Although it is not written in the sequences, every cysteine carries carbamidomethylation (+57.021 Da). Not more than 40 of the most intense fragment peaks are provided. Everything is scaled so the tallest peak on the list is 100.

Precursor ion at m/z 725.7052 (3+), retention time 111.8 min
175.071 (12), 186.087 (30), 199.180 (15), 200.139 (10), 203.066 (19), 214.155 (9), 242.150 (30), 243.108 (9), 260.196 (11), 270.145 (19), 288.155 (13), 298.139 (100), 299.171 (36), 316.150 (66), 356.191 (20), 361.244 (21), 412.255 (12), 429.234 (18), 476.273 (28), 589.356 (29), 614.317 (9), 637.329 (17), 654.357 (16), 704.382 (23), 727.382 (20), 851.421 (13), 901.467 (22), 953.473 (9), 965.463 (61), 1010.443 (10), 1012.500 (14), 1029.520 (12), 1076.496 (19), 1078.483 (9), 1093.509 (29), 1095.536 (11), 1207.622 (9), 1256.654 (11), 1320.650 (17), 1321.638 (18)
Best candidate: DSILGQLQNLQNM[Oxidation]DLDTIK (high, 99%)
Chemical formula: C91H155N25O34S
Calculated mass: 2174.0889 Da
Matched intensity: 79%
Source protein: Complexin-4 (Cplx4, Q80WM3)
Residues: 121-139
Residues whose order the peaks leave open: D1-S2, G5-Q6, L7-Q8, N9-L10, I18-K19
Matched peaks: 175.071: a2 | 186.087: internal-GQ | 203.066: b2 | 214.155: internal-QL-CO | 242.150: internal-QL | 243.108: internal-QN | 260.196: y2 | 288.155: a3 | 298.139: b3-H2O | 299.171: internal-LGQ | 316.150: b3 | 356.191: internal-LQN | 361.244: y3 | 412.255: internal-ILGQ | 429.234: b4 | 476.273: y4 | 589.356: y5 | 614.317: b6 | 704.382: y6 | 851.421: y7 | 901.467: y8-CH4SO | 965.463: y8 | 1029.520: y9-CH4SO | 1076.496: y9-NH3 | 1093.509: y9 | 1256.654: y11-CH4SO | 1320.650: y11

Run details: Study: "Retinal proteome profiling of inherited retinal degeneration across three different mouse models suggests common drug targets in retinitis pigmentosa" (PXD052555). Sample origin: Mus musculus. Experimental condition: material: retina; genotype: wild type; health: healthy; time: postnatal day 38; setting: dark rearing to postnatal day 28, then cyclic light rearing for 9 days; sex: male. Cleavage enzyme: trypsin. The spectra come from Q Exactive, and fragmentation was by HCD.